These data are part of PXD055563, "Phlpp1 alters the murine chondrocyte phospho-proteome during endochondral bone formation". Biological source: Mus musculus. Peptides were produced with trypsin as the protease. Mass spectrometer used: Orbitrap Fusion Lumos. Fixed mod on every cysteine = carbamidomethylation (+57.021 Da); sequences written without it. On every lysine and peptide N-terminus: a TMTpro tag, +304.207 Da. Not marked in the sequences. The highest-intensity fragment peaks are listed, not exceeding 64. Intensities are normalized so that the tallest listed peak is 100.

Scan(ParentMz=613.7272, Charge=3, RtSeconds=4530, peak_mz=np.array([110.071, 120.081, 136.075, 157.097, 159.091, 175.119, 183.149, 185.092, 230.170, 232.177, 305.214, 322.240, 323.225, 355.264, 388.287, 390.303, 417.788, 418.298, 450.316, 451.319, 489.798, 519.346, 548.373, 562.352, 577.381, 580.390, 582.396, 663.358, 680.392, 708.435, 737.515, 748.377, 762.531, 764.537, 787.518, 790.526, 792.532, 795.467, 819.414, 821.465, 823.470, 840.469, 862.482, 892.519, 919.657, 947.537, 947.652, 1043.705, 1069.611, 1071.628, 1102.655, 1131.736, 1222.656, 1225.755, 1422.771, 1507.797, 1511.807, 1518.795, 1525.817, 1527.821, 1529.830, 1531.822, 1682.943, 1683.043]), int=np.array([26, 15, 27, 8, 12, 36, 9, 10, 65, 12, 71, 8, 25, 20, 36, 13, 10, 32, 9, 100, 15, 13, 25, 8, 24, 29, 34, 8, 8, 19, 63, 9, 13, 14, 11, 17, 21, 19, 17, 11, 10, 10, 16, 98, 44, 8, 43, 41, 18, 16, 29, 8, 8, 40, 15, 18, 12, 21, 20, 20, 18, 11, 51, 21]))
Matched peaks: 451.32 -> y1 | 708.44 -> y3 | 795.47 -> y4 | 892.52 -> y5 | 1102.66 -> y7 | 737.52 -> b1 | 417.79 -> b2^2+ | 947.65 -> b3 | 1131.74 -> b5 | 919.66 -> a3 | 159.09 -> imm(W) | 305.21 -> whole tag
Proposed peptides:
  KPIPSWAK, probability 99%
Formula: C69[13C]21H146N14[15N]6O19 | Theoretical neutral mass: 1838.1600 Da | Mass error: -0.1 ppm | Intensity explained: 34% | Organism: Mus musculus